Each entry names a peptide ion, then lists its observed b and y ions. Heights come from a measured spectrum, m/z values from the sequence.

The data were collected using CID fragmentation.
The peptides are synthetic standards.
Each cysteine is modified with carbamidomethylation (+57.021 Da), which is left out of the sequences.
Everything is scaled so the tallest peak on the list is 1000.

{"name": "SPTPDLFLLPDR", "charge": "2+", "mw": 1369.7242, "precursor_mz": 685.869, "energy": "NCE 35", "peakList": [[286.140,80,"b3"],[290.146,10,"y2"],[387.199,570,"y3"],[437.263,20,"y7²⁺"],[494.777,10,"y8²⁺"],[498.219,80,"b5"],[500.283,400,"y4"],[543.303,300,"y9²⁺"],[593.827,710,"y10²⁺"],[611.304,180,"b6"],[613.367,330,"y5"],[642.353,170,"y11²⁺"],[758.372,90,"b7"],[760.435,360,"y6"],[871.456,160,"b8"],[873.519,230,"y7"],[984.540,300,"b9"],[988.546,50,"y8"],[1085.599,1000,"y9"],[1186.647,130,"y10"],[1196.620,90,"b11"]]}

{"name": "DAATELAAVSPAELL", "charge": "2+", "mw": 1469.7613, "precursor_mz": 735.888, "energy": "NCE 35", "peakList": [[542.318,50,"y5"],[601.283,40,"b6"],[629.350,880,"y6"],[672.320,100,"b7"],[743.357,20,"b8"],[799.456,100,"y8"],[842.425,1000,"b9"],[870.493,20,"y9"],[929.457,40,"b10"],[1226.590,40,"b13"]]}

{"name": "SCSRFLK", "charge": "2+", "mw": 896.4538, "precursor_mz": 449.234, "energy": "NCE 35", "peakList": [[147.113,170,"y1"],[246.105,10,"b4²⁺"],[248.070,100,"b2"],[260.197,50,"y2"],[319.639,20,"b5²⁺"],[325.703,20,"y5²⁺"],[335.102,20,"b3"],[376.181,70,"b6²⁺"],[405.718,270,"y6²⁺"],[407.265,110,"y3"],[491.203,100,"b4"],[563.366,50,"y4"],[638.271,150,"b5"],[650.398,520,"y5"],[751.356,1000,"b6"],[810.429,20,"y6"]]}

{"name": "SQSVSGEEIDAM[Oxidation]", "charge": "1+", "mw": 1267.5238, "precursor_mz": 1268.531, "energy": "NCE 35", "peakList": [[465.201,70,"y4"],[489.230,20,"b5"],[546.252,10,"b6"],[594.244,110,"y5"],[675.294,110,"b7"],[723.287,50,"y6"],[780.308,260,"y7"],[804.337,290,"b8"],[867.340,640,"y8"],[917.421,690,"b9"],[966.408,180,"y9"],[1032.448,810,"b10"],[1053.440,540,"y10"],[1103.485,1000,"b11"],[1181.499,10,"y11"]]}

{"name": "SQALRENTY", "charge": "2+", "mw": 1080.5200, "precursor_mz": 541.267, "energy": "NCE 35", "peakList": [[182.081,250,"y1"],[216.098,420,"b2"],[283.129,210,"y2"],[287.135,220,"b3"],[341.661,20,"y5²⁺"],[397.172,60,"y3"],[398.203,20,"y6²⁺"],[400.219,150,"b4"],[433.722,200,"y7²⁺"],[450.730,1000,"b8²⁺"],[497.751,20,"y8²⁺"],[526.214,60,"y4"],[556.320,180,"b5"],[682.315,210,"y5"],[685.363,170,"b6"],[795.400,280,"y6"],[799.406,290,"b7"],[866.437,770,"y7"],[900.453,430,"b8"]]}

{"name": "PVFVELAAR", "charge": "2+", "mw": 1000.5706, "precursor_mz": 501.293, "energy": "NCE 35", "peakList": [[175.119,30,"y1"],[197.128,200,"b2"],[246.156,40,"y2"],[317.193,80,"y3"],[329.698,20,"y6²⁺"],[344.197,140,"b3"],[403.232,20,"y7²⁺"],[430.277,160,"y4"],[443.265,100,"b4"],[452.766,20,"y8²⁺"],[559.320,260,"y5"],[572.308,80,"b5"],[658.388,270,"y6"],[685.392,50,"b6"],[756.429,40,"b7"],[805.457,1000,"y7"],[827.466,20,"b8"],[904.525,50,"y8"]]}

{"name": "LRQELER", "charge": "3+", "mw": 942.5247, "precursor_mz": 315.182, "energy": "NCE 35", "peakList": [[175.119,88,"y1"],[199.629,50,"b3²⁺"],[209.126,100,"y3²⁺"],[264.150,400,"b4²⁺"],[270.192,150,"b2"],[273.648,12,"y4²⁺"],[304.162,1000,"y2"],[320.692,112,"b5²⁺"],[337.677,100,"y5²⁺"],[385.214,25,"b6²⁺"],[398.251,100,"b3"],[415.728,300,"y6²⁺"],[417.246,363,"y3"],[527.294,213,"b4"],[546.288,25,"y4"]]}

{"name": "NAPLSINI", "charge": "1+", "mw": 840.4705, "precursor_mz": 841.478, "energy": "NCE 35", "peakList": [[396.224,30,"b4"],[446.261,20,"y4"],[483.256,40,"b5"],[596.340,230,"b6"],[656.398,1000,"y6"],[710.383,90,"b7"],[727.435,30,"y7"]]}

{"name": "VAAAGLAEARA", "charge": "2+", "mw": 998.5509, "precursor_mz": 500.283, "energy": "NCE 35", "peakList": [[171.113,100,"b2"],[242.150,140,"b3"],[246.156,50,"y2"],[313.187,170,"b4"],[317.193,150,"y3"],[344.193,10,"y7²⁺"],[370.208,100,"b5"],[379.711,10,"y8²⁺"],[415.230,210,"y9²⁺"],[446.236,310,"y4"],[450.749,30,"y10²⁺"],[455.759,1000,"b10²⁺"],[483.293,380,"b6"],[517.273,590,"y5"],[554.330,170,"b7"],[630.357,180,"y6"],[683.372,100,"b8"],[687.378,560,"y7"],[754.409,50,"b9"],[758.416,190,"y8"],[829.453,290,"y9"],[900.490,30,"y10"]]}

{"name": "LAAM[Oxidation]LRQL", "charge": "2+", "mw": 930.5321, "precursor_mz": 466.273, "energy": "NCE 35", "peakList": [[185.128,350,"b2"],[256.166,120,"b3"],[260.160,140,"y2"],[336.697,30,"b6²⁺"],[338.694,70,"y5²⁺"],[374.213,970,"y6²⁺"],[400.726,1000,"b7²⁺"],[403.201,220,"b4"],[409.731,350,"y7²⁺"],[416.262,410,"y3"],[516.285,130,"b5"],[529.346,350,"y4"],[672.386,420,"b6"],[676.381,300,"y5"],[747.418,890,"y6"],[800.445,180,"b7"],[818.455,170,"y7"]]}